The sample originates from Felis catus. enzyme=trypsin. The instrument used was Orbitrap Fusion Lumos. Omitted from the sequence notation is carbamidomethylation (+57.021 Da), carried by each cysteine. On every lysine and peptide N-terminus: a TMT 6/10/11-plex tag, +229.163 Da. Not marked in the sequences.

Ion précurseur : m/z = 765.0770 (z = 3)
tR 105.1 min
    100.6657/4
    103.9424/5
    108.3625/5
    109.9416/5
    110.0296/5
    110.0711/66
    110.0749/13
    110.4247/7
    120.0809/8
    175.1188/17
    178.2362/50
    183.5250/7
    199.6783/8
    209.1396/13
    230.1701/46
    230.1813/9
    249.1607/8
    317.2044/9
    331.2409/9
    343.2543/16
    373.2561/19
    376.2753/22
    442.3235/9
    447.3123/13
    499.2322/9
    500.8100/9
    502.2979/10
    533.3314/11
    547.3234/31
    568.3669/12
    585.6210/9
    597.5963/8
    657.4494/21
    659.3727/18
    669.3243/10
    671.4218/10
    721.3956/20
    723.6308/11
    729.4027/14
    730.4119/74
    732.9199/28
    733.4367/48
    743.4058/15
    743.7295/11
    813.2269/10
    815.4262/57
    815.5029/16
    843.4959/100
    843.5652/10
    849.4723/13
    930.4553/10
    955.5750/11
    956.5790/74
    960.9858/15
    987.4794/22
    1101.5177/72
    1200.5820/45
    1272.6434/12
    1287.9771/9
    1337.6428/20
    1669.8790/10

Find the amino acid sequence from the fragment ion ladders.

The precursor m/z of 765.0770 at charge 3+ translates to a neutral mass of 2292.209 Da.

With water plus a proton (19.018) as the starting point, the y ladder from the C-terminus reads:
y1 175.1188: +156.1010 = R
y3 373.2561: +198.1373 = possibly V + V
y4 502.2979: +129.0418 = E
y(n) 815.4262: +313.1283 = residues left unassigned
y(n) 930.4553: +115.0291 = D
y(n) 987.4794: +57.0241 = G
y(n) 1101.5177: +114.0383 = N
y(n) 1200.5820: +99.0643 = V
y(n) 1337.6428: +137.0608 = H
Last y ion to whole peptide (MH+): 955.57 = residues left unassigned

Series: b; read from: N-terminus; start: a proton (1.007):
b1 343.2543: +342.2470 = L/I with the terminal +229.16
b2 442.3235: +99.0692 = V
b4 659.3727: +217.0492 = a gap that could be C(+57.02) + G
b5 730.4119: +71.0392 = A
b6 843.4959: +113.0840 = L/I
b7 956.5790: +113.0831 = L/I

Partial sequence: LV[217.0492]ALLHVNGD[313.1283]E[198.1373]R. L stands for leucine or isoleucine, which have the same mass.

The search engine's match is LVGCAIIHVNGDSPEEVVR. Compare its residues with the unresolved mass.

GC(cam) accounts for the 217.0492 gap (calc. 217.052).
SPE accounts for the 313.1283 gap (calc. 313.127).
VV accounts for the 198.1373 gap (calc. 198.137).
The whole peptide comes to 2292.210 Da, against 2292.209 measured.

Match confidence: 0.99
Annotated peaks:
  175.1188 y1
  373.2561 y3
  502.2979 y4
  815.4262 y7
  930.4553 y8
  987.4794 y9
  1101.5177 y10
  1200.5820 y11
  1337.6428 y12
  669.3243 y12²⁺
  343.2543 b1
  442.3235 b2
  659.3727 b4
  730.4119 b5
  843.4959 b6
  956.5790 b7
  547.3234 b8²⁺
  960.9858 b16²⁺
  815.5029 a6
  110.0711 imm(H)
  230.1701 whole tag